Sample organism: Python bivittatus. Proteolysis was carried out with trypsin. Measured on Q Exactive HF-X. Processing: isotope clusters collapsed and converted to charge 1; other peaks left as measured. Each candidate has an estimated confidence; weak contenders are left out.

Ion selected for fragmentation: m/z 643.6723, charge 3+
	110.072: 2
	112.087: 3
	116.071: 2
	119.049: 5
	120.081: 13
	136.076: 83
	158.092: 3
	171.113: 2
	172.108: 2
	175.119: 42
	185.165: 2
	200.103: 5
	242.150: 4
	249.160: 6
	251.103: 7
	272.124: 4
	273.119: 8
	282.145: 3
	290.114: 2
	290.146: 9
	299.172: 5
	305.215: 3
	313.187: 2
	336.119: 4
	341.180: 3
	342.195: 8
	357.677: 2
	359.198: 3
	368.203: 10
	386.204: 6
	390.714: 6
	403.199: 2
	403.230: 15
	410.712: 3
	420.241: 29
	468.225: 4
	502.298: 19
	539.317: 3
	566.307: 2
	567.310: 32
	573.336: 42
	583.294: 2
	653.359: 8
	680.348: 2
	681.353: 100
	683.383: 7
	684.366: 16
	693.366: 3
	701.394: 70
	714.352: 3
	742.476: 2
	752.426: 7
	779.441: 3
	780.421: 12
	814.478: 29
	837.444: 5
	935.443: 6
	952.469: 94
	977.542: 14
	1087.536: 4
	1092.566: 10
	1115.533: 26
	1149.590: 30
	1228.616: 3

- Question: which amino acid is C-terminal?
  R = arginine.

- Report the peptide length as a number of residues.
  It contains 14 residues.

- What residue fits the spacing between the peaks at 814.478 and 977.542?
  Spacing 163.064 -> tyrosine (Y), residue mass 163.063.

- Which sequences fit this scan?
  - [TMTpro]-DFNVGDYIQAVLDR: 99%

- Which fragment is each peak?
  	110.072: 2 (none)
	112.087: 3 (R-NH3 immonium)
	116.071: 2 (none)
	119.049: 5 (none)
	120.081: 13 (F immonium)
	136.076: 83 (Y immonium)
	158.092: 3 (y1-NH3+)
	171.113: 2 (AV internal)
	172.108: 2 (QA-CO internal)
	175.119: 42 (y1+)
	185.165: 2 (none)
	200.103: 5 (QA internal)
	242.150: 4 (IQ internal)
	249.160: 6 (none)
	251.103: 7 (none)
	272.124: 4 (VGD internal)
	273.119: 8 (y2-NH3+)
	282.145: 3 (none)
	290.114: 2 (none)
	290.146: 9 (y2+)
	299.172: 5 (QAV internal)
	305.215: 3 (intact tag)
	313.187: 2 (IQA internal)
	336.119: 4 (GDY internal)
	341.180: 3 (none)
	342.195: 8 (y6-H2O++)
	357.677: 2 (none)
	359.198: 3 (none)
	368.203: 10 (none)
	386.204: 6 (y3-NH3+)
	390.714: 6 (none)
	403.199: 2 (none)
	403.230: 15 (y3+)
	410.712: 3 (none)
	420.241: 29 (b1+)
	468.225: 4 (none)
	502.298: 19 (y4+)
	539.317: 3 (a2+)
	566.307: 2 (none)
	567.310: 32 (b2+)
	573.336: 42 (y5+)
	583.294: 2 (none)
	653.359: 8 (a3+)
	680.348: 2 (none)
	681.353: 100 (b3+)
	683.383: 7 (y6-H2O+)
	684.366: 16 (y6-NH3+)
	693.366: 3 (none)
	701.394: 70 (y6+)
	714.352: 3 (none)
	742.476: 2 (none)
	752.426: 7 (a4+)
	779.441: 3 (none)
	780.421: 12 (b4+)
	814.478: 29 (y7+)
	837.444: 5 (b5+)
	935.443: 6 (b6-NH3+)
	952.469: 94 (b6+)
	977.542: 14 (y8+)
	1087.536: 4 (a7+)
	1092.566: 10 (y9+)
	1115.533: 26 (b7+)
	1149.590: 30 (y10+)
	1228.616: 3 (b8+)

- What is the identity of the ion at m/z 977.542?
  Assignment for m/z 977.542: y8+, i.e. the last 8 residues (YIQAVLDR), charge 1+.

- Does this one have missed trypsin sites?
  Missed cleavages: none.